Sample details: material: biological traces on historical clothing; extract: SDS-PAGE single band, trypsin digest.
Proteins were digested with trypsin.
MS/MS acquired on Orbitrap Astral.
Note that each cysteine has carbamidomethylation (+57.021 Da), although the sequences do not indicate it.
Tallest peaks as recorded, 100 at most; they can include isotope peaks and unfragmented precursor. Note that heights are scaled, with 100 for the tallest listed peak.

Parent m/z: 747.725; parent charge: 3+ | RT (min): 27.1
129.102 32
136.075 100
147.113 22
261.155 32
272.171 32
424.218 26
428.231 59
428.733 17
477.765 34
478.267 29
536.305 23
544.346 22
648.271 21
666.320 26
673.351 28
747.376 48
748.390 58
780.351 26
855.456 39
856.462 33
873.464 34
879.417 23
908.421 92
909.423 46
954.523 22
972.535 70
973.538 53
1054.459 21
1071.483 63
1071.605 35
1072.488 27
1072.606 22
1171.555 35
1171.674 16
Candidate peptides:
* KGDTLSAISVVVYGNANQYNK - near certain, 99%
Chemical formula: C98H157N27O33 | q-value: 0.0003
Peaks accounted for: 147.113: y1; 261.155: y2; 424.218: y3; 666.320: y5; 908.421: y8; 1071.483: y9; 673.351: b7; 873.464: b9; 972.535: b10; 1071.605: b11; 536.305: b11^2; 129.102: y1-18; 1054.459: y9-17; 855.456: b9-18; 428.231: b9-18^2; 954.523: b10-18; 477.765: b10-18^2; 136.075: Y immonium; 428.733: b9-18^2+i; 478.267: b10-18^2+i; 856.462: b9-18+i; 909.423: y8+i; 973.538: b10+i; 1072.488: y9+i; 1072.606: b11+i